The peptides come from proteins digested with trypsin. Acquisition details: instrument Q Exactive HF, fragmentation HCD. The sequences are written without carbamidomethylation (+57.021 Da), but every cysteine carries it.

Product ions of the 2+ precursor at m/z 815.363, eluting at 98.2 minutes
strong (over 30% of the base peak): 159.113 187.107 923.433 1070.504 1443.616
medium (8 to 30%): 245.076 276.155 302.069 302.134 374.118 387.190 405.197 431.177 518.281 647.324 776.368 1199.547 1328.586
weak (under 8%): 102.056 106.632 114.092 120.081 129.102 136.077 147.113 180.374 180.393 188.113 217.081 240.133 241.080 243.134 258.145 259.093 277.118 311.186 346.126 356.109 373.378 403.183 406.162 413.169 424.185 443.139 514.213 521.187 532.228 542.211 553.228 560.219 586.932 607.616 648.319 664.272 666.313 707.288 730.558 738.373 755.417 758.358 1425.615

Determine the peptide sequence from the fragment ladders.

Precursor m/z 815.363, charge 2+, neutral mass 1628.711 Da.

y series, read from the C-terminus, beginning at water plus a proton (19.018):
y1 147.113: +128.095 = K
y2 276.155: +129.042 = E
y3 405.197: +129.042 = E
y4 518.281: +113.084 = L/I
y5 647.324: +129.043 = E
y6 776.368: +129.044 = E
y7 923.433: +147.065 = F
y8 1070.504: +147.071 = F
y9 1199.547: +129.043 = E
y10 1328.586: +129.039 = E
y11 1443.616: +115.030 = D
Difference between MH+ and the last y ion: 186.10 = a gap (could be S + V, in either order)

The b series goes from the N-terminus, and its starting value is a proton (1.007):
b2 187.107: +186.100 = a gap (could be S + V, in either order)
b3 302.134: +115.027 = D
b4 431.177: +129.043 = E
b5 560.219: +129.042 = E
b6 707.288: +147.069 = F

Reading, N- to C-terminus: [186.100]DEEFFEELEEK (unresolved stretches are given as masses). Any L could be I.

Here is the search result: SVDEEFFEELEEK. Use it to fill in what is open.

- SV: calculated 186.100, observed 186.100
Its calculated mass is 1628.709 Da, and the precursor gives 1628.711.

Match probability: 99%
Peak identities: 102.056 is immonium E, 120.081 is immonium F, 129.102 is y_1-H2O, 147.113 is y_1, 159.113 is a_2, 187.107 is b_2, 217.081 is int DE-CO, 241.080 is int EE-H2O, 243.134 is int EL, 245.076 is int DE, 258.145 is y_2-H2O, 259.093 is int EE, 276.155 is y_2, 277.118 is int EF, 302.134 is b_3, 356.109 is int DEE-H2O, 374.118 is int DEE, 387.190 is y_3-H2O, 403.183 is a_4, 405.197 is y_3, 406.162 is int EEF, 413.169 is b_4-H2O, 424.185 is int EFF, 431.177 is b_4, 518.281 is y_4, 521.187 is int DEEF, 532.228 is a_5, 542.211 is b_5-H2O, 553.228 is int EEFF, 560.219 is b_5, 647.324 is y_5, 707.288 is b_6, 758.358 is y_6-H2O, 776.368 is y_6, 923.433 is y_7, 1070.504 is y_8, 1199.547 is y_9, 1328.586 is y_10, 1425.615 is y_11-H2O, 1443.616 is y_11